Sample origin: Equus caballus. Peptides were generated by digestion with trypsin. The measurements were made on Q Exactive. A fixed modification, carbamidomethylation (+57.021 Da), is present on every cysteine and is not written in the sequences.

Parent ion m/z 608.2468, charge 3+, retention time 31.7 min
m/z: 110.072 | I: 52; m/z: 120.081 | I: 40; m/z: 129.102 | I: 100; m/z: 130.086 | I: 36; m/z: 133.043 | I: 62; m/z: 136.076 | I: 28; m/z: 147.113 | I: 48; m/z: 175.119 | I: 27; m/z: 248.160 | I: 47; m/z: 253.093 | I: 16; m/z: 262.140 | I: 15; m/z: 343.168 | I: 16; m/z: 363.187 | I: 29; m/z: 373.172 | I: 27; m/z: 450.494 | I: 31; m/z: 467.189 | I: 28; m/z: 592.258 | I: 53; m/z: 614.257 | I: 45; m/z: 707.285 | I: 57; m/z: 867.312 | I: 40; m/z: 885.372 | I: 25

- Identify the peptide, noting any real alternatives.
  VDHDFVGDACDSDQDK
Conf.: secure, 99%
Runners-up: none in contention

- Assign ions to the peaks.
  147.113 (y1), 262.140 (y2), 592.258 (y5), 707.285 (y6), 867.312 (y7), 467.189 (b4), 614.257 (b5), 885.372 (b8), 129.102 (y1-H2O), 130.086 (y1-NH3), 373.172 (y3-NH3), 253.093 (int. DH), 110.072 (imm(H)), 120.081 (imm(F)), 133.043 (imm(C(cam)))